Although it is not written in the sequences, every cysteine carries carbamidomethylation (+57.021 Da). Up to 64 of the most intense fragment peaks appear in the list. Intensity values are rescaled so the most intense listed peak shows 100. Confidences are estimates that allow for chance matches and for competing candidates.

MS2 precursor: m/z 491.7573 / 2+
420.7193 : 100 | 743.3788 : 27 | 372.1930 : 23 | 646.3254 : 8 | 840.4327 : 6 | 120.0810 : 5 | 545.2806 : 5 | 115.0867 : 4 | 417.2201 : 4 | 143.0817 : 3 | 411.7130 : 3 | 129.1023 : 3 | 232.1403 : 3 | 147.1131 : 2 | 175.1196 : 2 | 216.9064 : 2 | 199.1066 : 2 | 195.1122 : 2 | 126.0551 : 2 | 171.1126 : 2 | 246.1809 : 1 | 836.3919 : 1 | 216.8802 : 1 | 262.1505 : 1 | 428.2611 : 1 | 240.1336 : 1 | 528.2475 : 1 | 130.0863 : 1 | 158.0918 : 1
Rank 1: AAPPTQGQGR
Estimated confidence: very high
Other candidates: none found
Mods: none; Precursor error: +0.9 ppm; Intensity explained: 90%; Cleavages seen: 7 of 9; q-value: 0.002; Observed mass: 981.500 Da; Specificity: one end was not made by the enzyme; Residues the ladder does not order: G7-Q8
Fragment ions: 420.7193 is y8²⁺; 743.3788 is y7; 372.1930 is y7²⁺; 646.3254 is y6; 840.4327 is y8; 545.2806 is y5; 115.0867 is a2; 417.2201 is y4; 143.0817 is b2; 411.7130 is y8-H2O²⁺; 232.1403 is y2; 175.1196 is y1; 199.1066 is internal PT; 195.1122 is internal PP; 171.1126 is internal PT-CO; 240.1336 is b3; 528.2475 is y5-NH3; 158.0918 is y1-NH3

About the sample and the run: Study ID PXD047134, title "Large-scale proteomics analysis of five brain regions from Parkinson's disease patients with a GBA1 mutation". Species sampled: Homo sapiens. Tissue lysed in 5% SDS, S-Trap digestion with trypsin, nanoUPLC C18 (T3 HSS) 150 min gradient, Q Exactive HFX, data-dependent acquisition Top20. The sample: material: brain tissue; clinical group: idiopathic Parkinson's disease. Enzyme: trypsin. Which fragmentation method? HCD.